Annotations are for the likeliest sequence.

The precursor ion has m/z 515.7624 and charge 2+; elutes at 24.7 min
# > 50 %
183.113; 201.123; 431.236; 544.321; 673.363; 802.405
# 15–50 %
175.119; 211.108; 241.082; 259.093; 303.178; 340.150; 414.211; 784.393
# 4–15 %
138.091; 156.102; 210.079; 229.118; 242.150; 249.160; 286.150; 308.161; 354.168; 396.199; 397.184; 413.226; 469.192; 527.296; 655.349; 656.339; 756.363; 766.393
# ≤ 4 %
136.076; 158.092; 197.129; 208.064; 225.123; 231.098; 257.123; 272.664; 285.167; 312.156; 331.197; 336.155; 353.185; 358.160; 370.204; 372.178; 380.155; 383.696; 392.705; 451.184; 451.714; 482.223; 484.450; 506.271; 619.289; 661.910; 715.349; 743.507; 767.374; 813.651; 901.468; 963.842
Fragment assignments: y1-NH3 at 158.092, y1 at 175.119, a2 at 201.123, b2-H2O at 211.108, b2 at 229.118, int. EE-CO at 231.098, int. EE-H2O at 241.082, int. LQ at 242.150, int. QQ at 257.123, int. EE at 259.093, y4(2+) at 272.664, y2-H2O at 285.167, y2-NH3 at 286.150, y2 at 303.178, b3-H2O at 340.150, int. EEL-H2O at 354.168, b3 at 358.160, int. EEL at 372.178, y6-H2O(2+) at 392.705, y3-H2O at 413.226, y3-NH3 at 414.211, y3 at 431.236, b4-H2O at 469.192, y4-NH3 at 527.296, y4 at 544.321, y5-H2O at 655.349, y5-NH3 at 656.339, y5 at 673.363, y6-H2O at 784.393, y6 at 802.405, y7 at 901.468
Peptide candidates: {"Q(deam)VEELQQR": 0.99}
Molecular formula: C42H71N13O17; Calculated mass: 1029.5091 Da; Mass error: +1.1 ppm; Share of listed intensity explained: 79%; Bonds covered: 7 of 7; Protein match: Partner of Y14 and mago (PYM1, Q9BRP8); Protein positions: 163-170; Protein's organism: Homo sapiens; Neutral mass: 1029.510 Da; Residues the ladder does not order: none

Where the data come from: Species of origin: Homo sapiens. Proteolytic enzyme: trypsin. Fragmentation was done with HCD.